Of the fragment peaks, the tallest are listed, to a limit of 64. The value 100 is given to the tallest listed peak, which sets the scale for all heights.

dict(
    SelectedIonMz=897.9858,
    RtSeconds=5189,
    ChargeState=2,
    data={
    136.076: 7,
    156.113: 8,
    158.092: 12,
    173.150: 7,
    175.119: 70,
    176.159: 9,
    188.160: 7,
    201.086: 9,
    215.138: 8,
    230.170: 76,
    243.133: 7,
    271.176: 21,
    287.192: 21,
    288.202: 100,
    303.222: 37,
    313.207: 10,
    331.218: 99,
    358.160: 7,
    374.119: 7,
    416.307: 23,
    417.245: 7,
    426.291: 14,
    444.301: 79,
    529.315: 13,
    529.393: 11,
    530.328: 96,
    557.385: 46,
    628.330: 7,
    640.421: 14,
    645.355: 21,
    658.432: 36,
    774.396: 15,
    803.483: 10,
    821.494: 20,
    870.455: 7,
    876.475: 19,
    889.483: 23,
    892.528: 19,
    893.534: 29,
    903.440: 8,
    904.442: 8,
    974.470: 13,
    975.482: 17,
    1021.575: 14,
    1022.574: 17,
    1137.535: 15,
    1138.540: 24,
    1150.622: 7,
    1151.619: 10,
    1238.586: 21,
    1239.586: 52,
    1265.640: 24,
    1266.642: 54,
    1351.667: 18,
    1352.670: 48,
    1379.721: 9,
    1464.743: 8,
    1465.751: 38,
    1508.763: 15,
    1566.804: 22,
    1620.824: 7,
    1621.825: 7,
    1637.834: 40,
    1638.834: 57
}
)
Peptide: [TMT6plex]-TILTYAEEDLELR
Match confidence: 99%
Elemental formula: C77[13C]4H132N17[15N]O27; Mass error: -2.4 ppm; Intensity explained: 66%; Bond coverage: 12 of 12; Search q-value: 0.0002; Order not fixed by the main ion series: none
Ions assigned: y1 = 175.119, y2 = 288.202, y3 = 417.245, y4 = 530.328, y5 = 645.355, y6 = 774.396, y7 = 903.440, y8 = 974.470, y9 = 1137.535, y10 = 1238.586, y11 = 1351.667, y12 = 1464.743, b1 = 331.218, b2 = 444.301, b3 = 557.385, b4 = 658.432, b5 = 821.494, b6 = 892.528, b7 = 1021.575, b8 = 1150.622, b9 = 1265.640, y1-NH3 = 158.092, y2-NH3 = 271.176, y5-NH3 = 628.330, b2-H2O = 426.291, b4-H2O = 640.421, b5-H2O = 803.483, a1 = 303.222, a2 = 416.307, a3 = 529.393, AE internal = 201.086, LT internal = 215.138, LE internal = 243.133, EDL internal = 358.160, EED internal = 374.119, immonium Y = 136.076, tag ion = 230.170, y7 M+1 = 904.442, b7 M+1 = 1022.574, b8 M+1 = 1151.619

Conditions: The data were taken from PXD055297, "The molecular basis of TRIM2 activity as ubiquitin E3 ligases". Species in the dataset: Homo sapiens and Mus musculus. Conditions of this sample: method: TMT isobaric labelling, high pH reversed-phase fractionation, nanoLC-MS/MS DDA; fraction: fraction 10. Proteins were digested with trypsin. The data were collected using HCD fragmentation.